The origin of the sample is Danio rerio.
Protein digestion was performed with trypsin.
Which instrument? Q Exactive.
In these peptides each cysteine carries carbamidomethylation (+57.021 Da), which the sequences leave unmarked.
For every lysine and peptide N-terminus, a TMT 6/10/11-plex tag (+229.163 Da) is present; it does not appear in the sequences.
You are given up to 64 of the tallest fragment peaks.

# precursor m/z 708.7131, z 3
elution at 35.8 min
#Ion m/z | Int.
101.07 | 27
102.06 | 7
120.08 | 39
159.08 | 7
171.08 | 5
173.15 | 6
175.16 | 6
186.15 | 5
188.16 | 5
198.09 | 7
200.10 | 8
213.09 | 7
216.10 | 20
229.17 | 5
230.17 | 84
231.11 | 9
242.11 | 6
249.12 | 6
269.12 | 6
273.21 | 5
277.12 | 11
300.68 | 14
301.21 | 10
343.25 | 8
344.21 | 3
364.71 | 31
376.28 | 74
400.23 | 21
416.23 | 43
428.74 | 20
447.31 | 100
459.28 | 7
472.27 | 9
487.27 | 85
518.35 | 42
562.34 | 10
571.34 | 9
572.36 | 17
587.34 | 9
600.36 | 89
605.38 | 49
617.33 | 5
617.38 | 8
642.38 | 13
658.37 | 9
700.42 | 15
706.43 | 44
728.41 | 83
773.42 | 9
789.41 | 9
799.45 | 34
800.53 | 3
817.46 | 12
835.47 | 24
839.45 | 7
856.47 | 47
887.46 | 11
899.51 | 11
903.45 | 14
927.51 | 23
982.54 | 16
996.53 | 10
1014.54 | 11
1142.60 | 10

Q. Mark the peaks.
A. 376.28 y1, 447.31 y2, 518.35 y3, 605.38 y4, 706.43 y5, 835.47 y6, 982.54 y7, 301.21 b1, 416.23 b2, 487.27 b3, 600.36 b4, 728.41 b5, 799.45 b6, 856.47 b7, 927.51 b8, 1014.54 b9, 1142.60 b10, 817.46 y6-H2O, 839.45 b7-NH3, 996.53 b9-H2O, 273.21 a1, 459.28 a3, 572.36 a4, 700.42 a5, 899.51 a8, 159.08 int. AS, 198.09 int. SQ-H2O, 200.10 int. QA, 216.10 int. SQ, 249.12 int. FE-CO, 277.12 int. FE, 101.07 immonium Q, 102.06 immonium E, 120.08 immonium F, 230.17 tag ion

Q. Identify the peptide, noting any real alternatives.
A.
1) ADALQAGASQFETSAAK - 0.99

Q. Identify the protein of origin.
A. Vesicle-associated membrane protein 3 isoform X1 (vamp3, A0AC58GQ12), residues 63 to 79 (other genes whose proteins hold it: 1).

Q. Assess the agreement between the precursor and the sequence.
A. Expected m/z 708.7161; deviation -4.2 ppm.

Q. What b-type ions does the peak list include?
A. b1, b2, b3, b4, b5, b6, b7, b8, b9 and b10.